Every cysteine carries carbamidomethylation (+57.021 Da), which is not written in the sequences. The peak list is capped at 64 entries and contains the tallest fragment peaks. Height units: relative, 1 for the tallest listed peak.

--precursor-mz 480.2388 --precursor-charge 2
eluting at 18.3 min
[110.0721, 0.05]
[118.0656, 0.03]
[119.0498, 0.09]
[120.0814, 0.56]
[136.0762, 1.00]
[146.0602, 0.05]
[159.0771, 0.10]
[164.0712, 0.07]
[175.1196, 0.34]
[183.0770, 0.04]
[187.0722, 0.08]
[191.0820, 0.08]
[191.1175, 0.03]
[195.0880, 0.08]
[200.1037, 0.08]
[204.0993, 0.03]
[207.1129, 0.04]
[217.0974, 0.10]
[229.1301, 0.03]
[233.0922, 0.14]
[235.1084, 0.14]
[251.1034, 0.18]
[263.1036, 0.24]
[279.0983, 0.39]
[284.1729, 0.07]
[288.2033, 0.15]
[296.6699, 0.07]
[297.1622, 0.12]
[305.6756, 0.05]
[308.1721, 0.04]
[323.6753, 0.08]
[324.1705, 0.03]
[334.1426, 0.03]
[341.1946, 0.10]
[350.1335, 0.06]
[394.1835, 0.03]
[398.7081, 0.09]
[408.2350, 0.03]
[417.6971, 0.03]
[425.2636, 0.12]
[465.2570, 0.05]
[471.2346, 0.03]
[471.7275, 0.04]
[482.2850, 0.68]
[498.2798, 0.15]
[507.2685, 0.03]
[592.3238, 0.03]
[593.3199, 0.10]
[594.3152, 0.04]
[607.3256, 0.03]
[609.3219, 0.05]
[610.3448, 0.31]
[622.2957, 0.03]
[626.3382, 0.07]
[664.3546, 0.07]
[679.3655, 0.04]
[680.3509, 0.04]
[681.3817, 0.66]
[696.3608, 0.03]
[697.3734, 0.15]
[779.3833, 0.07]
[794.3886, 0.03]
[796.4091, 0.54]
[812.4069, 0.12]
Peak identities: none made
Suggested sequence: no reliable match

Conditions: The sample was prepared from Homo sapiens. The protease here was trypsin. MS instrument: Q Exactive | fragmentation: HCD.